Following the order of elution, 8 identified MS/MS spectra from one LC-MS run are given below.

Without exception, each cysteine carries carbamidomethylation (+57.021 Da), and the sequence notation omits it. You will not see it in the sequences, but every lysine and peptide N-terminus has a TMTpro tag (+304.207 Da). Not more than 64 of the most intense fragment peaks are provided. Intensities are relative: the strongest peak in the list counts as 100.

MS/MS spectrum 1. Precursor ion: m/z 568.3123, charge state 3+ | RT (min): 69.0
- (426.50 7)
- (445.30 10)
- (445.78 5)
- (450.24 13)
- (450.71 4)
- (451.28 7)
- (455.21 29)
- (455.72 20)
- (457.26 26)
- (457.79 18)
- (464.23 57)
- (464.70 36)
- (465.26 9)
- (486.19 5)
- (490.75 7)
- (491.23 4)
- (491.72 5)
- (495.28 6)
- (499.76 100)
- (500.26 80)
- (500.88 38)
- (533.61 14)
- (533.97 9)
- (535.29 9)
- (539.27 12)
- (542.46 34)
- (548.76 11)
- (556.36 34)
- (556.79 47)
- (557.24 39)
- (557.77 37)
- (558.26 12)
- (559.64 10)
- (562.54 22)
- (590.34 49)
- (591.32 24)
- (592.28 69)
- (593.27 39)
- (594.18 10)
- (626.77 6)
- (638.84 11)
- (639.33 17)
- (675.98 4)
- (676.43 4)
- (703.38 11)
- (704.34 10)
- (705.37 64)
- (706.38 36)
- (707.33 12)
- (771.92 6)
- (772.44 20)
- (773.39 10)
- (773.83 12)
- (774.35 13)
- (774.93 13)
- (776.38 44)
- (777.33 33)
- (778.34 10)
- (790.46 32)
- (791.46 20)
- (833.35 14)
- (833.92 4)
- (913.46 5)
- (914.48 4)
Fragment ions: 535.29 (y4), 592.28 (y5 +G), 705.37 (y6 +I), 776.38 (y7 +A), 913.46 (y8 +H), 557.24 (y10(2+) +IS), 590.34 (b3 +IGD), 703.38 (b4 +I), 790.46 (b5 +S), 464.23 (b6(2+) +H), 499.76 (b7(2+) +A), 556.79 (b8(2+) +I), 772.44 (b5-H2O), 455.21 (b6-H2O(2+)), 490.75 (b7-H2O(2+)), 675.98 (b11-H2O(2+)), 457.26 (y8(2+) or b2-H2O), 591.32 (b3 13C), 706.38 (y6 13C), 773.39 (b5-H2O 13C), 791.46 (b5 13C)
Best match: IGDISHAIGTVCR
Probability: 0.99

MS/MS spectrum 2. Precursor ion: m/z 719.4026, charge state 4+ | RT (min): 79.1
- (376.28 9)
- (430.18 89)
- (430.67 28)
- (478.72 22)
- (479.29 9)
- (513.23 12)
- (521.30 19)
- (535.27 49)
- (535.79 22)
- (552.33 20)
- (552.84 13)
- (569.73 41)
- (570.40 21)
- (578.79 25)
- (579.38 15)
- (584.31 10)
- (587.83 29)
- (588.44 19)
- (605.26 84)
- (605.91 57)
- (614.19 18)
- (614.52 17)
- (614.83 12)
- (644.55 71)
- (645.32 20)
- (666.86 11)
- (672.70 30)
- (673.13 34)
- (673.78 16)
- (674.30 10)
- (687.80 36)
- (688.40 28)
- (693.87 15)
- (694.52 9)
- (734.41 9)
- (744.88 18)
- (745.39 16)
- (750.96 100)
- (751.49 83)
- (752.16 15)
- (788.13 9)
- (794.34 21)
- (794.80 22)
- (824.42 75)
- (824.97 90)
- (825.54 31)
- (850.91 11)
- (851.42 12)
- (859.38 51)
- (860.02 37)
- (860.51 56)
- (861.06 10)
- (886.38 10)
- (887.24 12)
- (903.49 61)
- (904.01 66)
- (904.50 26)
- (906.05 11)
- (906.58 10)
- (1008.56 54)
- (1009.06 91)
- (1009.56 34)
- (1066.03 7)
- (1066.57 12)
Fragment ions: 734.41 (y4), 644.55 (y9(2+)), 750.96 (y12(2+) +GGV), 824.97 (y13(2+) +F), 860.51 (y14(2+) +A), 904.01 (y15(2+) +S), 1009.06 (y17(2+) +PL), 673.13 (y17(3+)), 1066.57 (y18(2+) +D), 376.28 (b1 +A), 513.23 (b2 +H), 584.31 (b3 +A), 859.38 (b5 +CD), 430.18 (b5(2+)), 478.72 (b6(2+) +P), 535.27 (b7(2+) +L), 578.79 (b8(2+) +S), 614.52 (b9(2+) +A), 687.80 (b10(2+) +F), 744.88 (b12(2+) +GG), 794.80 (b13(2+) +V), 850.91 (b14(2+) +I), 886.38 (b15(2+) +A), 521.30 (y2-NH3)
Best match: AHACDPLSAFGGVIAVNRPVSK
Probability: 0.99

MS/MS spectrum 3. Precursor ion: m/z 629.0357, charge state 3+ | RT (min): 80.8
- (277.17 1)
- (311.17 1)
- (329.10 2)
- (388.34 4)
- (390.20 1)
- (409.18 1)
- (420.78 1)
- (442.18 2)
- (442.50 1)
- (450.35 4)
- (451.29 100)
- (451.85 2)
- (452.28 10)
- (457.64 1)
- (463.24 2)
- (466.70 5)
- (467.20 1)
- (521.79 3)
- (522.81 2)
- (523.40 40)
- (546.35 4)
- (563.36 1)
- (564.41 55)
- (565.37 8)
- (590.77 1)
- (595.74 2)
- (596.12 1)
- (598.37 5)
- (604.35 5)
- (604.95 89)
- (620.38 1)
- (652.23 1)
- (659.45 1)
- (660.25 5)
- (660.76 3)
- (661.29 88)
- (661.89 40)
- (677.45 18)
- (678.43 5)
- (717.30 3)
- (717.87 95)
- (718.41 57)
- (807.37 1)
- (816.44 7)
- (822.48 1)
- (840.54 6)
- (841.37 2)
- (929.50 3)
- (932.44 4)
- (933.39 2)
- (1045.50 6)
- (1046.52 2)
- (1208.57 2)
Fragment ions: 451.29 (y1 +K), 564.41 (y2 +L), 677.45 (y3 +L), 840.54 (y4 +Y), 932.44 (b7), 466.70 (b7(2+)), 1045.50 (b8 +L), 523.40 (b8(2+)), 1208.57 (b9 +Y), 604.95 (b9(2+)), 661.29 (b10(2+) +L), 717.87 (b11(2+) +L), 546.35 (y2-H2O), 565.37 (y2 13C), 678.43 (y3 13C), 841.37 (y4 13C), 933.39 (b7 13C), 1046.52 (b8 13C)
Best match: SAPEGADLYLLK
Probability: 0.99

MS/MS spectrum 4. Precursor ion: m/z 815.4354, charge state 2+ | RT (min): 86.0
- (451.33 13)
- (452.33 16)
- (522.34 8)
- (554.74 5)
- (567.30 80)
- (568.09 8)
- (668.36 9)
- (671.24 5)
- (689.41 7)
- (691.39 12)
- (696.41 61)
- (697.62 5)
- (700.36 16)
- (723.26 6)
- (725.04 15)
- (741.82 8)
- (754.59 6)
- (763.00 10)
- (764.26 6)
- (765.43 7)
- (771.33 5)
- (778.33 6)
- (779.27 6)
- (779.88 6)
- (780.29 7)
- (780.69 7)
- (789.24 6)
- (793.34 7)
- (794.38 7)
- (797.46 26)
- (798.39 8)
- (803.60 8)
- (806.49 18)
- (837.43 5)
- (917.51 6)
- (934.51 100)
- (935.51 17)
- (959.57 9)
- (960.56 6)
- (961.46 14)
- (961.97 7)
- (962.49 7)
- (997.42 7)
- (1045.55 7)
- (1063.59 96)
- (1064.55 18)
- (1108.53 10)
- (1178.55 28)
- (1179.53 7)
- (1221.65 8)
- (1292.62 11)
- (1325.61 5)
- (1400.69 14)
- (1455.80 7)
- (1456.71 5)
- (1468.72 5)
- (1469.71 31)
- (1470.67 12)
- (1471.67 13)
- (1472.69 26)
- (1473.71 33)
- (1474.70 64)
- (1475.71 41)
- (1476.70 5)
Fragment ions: 522.34 (y4), 837.43 (y7 +PAF), 934.51 (y8 +P), 1063.59 (y9 +E), 1178.55 (y10 +D), 452.33 (b1 +F), 567.30 (b2 +D), 696.41 (b3 +E), 793.34 (b4 +P), 961.46 (b6 +PA), 1108.53 (b7 +F), 1221.65 (b8 +L), 1292.62 (b9 +A), 1455.80 (b10 +Y), 917.51 (y8-NH3), 1045.55 (y9-H2O), 668.36 (a3), 765.43 (a4), 806.49 (prec-H2O(2+)), 935.51 (y8 13C), 1064.55 (y9 13C), 1179.53 (y10 13C), 1456.71 (b10 13C)
Best match: FDEPPAFLAYR
Probability: 0.99

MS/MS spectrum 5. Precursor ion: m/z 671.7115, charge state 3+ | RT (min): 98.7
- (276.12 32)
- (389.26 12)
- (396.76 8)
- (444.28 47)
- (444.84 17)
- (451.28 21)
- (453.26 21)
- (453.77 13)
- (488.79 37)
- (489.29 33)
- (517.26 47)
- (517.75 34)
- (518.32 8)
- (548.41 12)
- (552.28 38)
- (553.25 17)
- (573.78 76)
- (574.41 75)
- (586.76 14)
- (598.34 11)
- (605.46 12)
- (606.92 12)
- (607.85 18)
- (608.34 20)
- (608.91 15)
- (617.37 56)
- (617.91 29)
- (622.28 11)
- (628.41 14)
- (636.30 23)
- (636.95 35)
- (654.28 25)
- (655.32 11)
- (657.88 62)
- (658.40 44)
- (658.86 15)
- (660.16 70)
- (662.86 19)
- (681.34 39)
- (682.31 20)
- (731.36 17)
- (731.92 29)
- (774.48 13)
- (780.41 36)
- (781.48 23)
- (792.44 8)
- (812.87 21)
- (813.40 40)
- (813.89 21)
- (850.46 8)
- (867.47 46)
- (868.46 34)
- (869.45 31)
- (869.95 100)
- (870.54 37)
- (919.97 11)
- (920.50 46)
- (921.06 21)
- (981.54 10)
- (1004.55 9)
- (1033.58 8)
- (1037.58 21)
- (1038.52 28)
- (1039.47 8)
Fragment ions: 276.12 (y2 +TR), 389.26 (y3 +L), 552.28 (y4 +Y), 681.34 (y5 +E), 780.41 (y6 +V), 867.47 (y7 +S), 1037.58 (y9 +GI), 792.44 (b5), 1033.58 (b8 +LAG), 517.26 (b8(2+)), 573.78 (b9(2+) +I), 617.37 (b10(2+) +S), 731.36 (b12(2+) +VE), 813.40 (b13(2+) +Y), 869.95 (b14(2+) +L), 920.50 (b15(2+) +T), 850.46 (y7-NH3), 774.48 (b5-H2O), 608.34 (b10-H2O(2+)), 657.88 (b11-H2O(2+)), 553.25 (y4 13C), 682.31 (y5 13C), 781.48 (y6 13C)
Best match: SEVATLAGISVEYLTR
Probability: 0.90

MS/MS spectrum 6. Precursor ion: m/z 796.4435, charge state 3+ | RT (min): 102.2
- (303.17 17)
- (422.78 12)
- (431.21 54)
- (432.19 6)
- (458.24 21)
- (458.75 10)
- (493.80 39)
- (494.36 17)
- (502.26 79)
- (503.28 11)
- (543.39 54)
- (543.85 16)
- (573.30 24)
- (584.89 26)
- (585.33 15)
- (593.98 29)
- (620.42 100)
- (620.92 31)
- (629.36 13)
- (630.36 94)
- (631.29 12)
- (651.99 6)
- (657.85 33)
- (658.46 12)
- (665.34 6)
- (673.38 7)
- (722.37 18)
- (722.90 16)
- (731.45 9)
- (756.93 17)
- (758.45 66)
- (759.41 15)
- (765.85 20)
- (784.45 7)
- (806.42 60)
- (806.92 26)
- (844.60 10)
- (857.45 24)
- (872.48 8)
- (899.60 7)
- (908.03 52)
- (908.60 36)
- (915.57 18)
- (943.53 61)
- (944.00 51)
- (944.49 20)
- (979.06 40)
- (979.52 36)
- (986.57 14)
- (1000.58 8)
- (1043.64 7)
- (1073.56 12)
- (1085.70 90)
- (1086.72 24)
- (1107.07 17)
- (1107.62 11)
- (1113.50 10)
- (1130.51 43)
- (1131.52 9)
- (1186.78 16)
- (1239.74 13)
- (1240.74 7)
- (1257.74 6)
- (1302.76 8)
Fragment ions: 303.17 (y2 +QR), 431.21 (y3 +Q), 502.26 (y4 +A), 573.30 (y5 +A), 630.36 (y6 +G), 758.45 (y7 +Q), 857.45 (y8 +V), 944.49 (y9 +S), 1073.56 (y10 +E), 1130.51 (y11 +G), 1302.76 (y13 +TA), 651.99 (y13(2+)), 731.45 (b4), 844.60 (b5 +L), 422.78 (b5(2+)), 915.57 (b6 +A), 986.57 (b7 +A), 1085.70 (b8 +V), 1186.78 (b9 +T), 593.98 (b9(2+)), 1257.74 (b10 +A), 629.36 (b10(2+)), 657.85 (b11(2+) +G), 722.37 (b12(2+) +E), 765.85 (b13(2+) +S), 908.03 (b16(2+) +VQG), 943.53 (b17(2+) +A), 979.06 (b18(2+) +A), 1107.07 (b20(2+) +QQ), 1113.50 (y11-NH3), 1239.74 (b10-H2O), 620.42 (b10-H2O(2+)), 756.93 (b13-H2O(2+)), 806.42 (b14-H2O(2+)), 432.19 (y3 13C), 503.28 (y4 13C), 631.29 (y6 13C), 759.41 (y7 13C), 1086.72 (b8 13C), 1131.52 (y11 13C), 1240.74 (b10-H2O 13C)
Best match: LLAELAAVTAGESVQGAAQQR
Probability: 0.99

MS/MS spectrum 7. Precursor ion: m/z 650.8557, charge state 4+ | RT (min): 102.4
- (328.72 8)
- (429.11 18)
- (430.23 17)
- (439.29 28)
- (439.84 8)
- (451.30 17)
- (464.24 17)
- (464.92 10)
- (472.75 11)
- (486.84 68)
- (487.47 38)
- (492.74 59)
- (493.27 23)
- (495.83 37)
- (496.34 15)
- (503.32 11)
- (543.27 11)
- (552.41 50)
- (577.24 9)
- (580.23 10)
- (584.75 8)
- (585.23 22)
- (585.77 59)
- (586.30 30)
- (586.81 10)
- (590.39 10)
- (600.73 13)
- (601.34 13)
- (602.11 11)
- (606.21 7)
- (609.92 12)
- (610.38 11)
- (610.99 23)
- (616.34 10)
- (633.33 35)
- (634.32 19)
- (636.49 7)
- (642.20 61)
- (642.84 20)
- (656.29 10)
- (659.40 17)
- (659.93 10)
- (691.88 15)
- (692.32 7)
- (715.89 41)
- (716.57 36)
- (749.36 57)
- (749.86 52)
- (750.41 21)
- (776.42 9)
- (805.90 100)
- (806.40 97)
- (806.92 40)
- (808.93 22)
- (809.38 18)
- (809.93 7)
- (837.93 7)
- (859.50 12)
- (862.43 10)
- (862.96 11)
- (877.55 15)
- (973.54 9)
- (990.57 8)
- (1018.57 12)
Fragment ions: 656.29 (y6), 464.24 (y8(2+) +DR), 492.74 (y9(2+) +G), 585.77 (y10(2+) +W), 642.20 (y11(2+) +I), 691.88 (y12(2+) +V), 749.36 (y13(2+) +D), 805.90 (y14(2+) +I), 862.96 (y15(2+) +L), 503.32 (b2 +VV), 590.39 (b3 +S), 776.42 (b5 +AD), 877.55 (b6 +T), 990.57 (b7 +L), 659.40 (b10(2+) +IDV), 715.89 (b11(2+) +I), 808.93 (b12(2+) +W), 837.93 (b13(2+) +G), 859.50 (b6-H2O)
Best match: VVSADTLIDVIWGDRPPDTAR
Probability: 0.99

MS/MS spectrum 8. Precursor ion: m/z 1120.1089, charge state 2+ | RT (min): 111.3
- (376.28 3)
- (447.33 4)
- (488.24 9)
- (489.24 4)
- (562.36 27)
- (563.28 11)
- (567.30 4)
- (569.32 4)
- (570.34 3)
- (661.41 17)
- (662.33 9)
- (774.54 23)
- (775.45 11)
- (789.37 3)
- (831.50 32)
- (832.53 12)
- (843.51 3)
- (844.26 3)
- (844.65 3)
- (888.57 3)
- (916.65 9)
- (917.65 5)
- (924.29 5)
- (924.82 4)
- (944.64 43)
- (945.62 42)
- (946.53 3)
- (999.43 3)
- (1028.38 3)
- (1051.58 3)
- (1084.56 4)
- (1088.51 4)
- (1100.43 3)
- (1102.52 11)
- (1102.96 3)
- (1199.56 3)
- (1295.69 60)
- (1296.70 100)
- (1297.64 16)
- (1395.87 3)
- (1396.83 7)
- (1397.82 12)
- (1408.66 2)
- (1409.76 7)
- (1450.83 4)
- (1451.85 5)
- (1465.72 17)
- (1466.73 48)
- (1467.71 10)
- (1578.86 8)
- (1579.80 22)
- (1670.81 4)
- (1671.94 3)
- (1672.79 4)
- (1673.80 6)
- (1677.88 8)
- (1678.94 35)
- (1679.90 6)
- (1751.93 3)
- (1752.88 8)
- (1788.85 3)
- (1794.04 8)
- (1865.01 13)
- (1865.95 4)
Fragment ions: 488.24 (y4), 789.37 (y6 +WD), 888.57 (y7 +V), 1051.58 (y8 +Y), 1295.69 (y10 +PF), 1408.66 (y11 +I), 1465.72 (y12 +G), 1578.86 (y13 +I), 1677.88 (y14 +V), 376.28 (b1 +A), 447.33 (b2 +A), 562.36 (b3 +D), 661.41 (b4 +V), 774.54 (b5 +I), 831.50 (b6 +G), 944.64 (b7 +I), 1450.83 (b11), 1751.93 (b13 +WD), 1865.01 (b14 +L), 916.65 (a7), 489.24 (y4 13C), 563.28 (b3 13C), 662.33 (b4 13C), 775.45 (b5 13C), 832.53 (b6 13C), 1865.95 (b14 13C)
Best match: AADVIGIPFYVWDLAER
Probability: 0.99

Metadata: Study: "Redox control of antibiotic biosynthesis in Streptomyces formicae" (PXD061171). Taxon: Streptomyces formicae. Experimental condition: material: whole-cell biomass; medium: SFM agar; time: 5 days growth. The proteins were cleaved with trypsin. Acquisition: CID on Orbitrap Eclipse. Fragment masses are of low resolution, good to about 0.5 m/z.